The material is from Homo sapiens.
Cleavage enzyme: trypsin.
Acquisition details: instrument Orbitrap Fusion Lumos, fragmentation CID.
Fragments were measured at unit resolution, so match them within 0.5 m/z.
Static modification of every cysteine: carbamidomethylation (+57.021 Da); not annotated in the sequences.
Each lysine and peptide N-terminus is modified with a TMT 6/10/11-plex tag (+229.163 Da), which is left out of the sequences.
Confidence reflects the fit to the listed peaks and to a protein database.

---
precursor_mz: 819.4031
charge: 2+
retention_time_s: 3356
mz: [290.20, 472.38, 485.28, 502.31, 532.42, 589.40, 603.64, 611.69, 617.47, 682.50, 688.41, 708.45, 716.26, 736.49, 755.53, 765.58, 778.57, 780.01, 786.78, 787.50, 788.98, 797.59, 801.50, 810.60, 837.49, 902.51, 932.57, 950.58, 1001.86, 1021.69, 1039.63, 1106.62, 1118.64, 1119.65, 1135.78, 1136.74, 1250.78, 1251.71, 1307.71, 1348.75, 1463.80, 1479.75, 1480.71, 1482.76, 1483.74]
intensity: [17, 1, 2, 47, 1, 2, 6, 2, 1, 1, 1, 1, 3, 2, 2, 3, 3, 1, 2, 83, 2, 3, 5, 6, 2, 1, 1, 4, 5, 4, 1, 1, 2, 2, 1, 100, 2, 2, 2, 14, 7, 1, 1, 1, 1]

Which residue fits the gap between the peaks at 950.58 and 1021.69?
The difference is 71.11, which corresponds to alanine (A), residue mass 71.04.

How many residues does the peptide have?
The peptide is 13 residues long.

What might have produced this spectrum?
TSNGFTIADPDDR
Match confidence: 0.99

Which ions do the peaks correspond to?
1136.74 -> b9 | 502.31 -> y4 | 290.20 -> y2 | 1348.75 -> b11 | 1463.80 -> b12 | 810.60 -> precursor-H2O++ | 801.50 -> y7 | 950.58 -> b7 | 1021.69 -> b8 | 736.49 -> b5 | 1118.64 -> b9-H2O | 485.28 -> y4-NH3 | 837.49 -> b6 | 589.40 -> b4 | 532.42 -> b3 | 932.57 -> b7-H2O

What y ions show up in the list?
y2, y4 and y7.

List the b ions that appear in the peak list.
b3, b4, b5, b6, b7, b8, b9, b11 and b12.

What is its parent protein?
RNA-binding protein RO60 (RO60, P10155), residues 502 to 514.

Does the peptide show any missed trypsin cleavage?
There are none.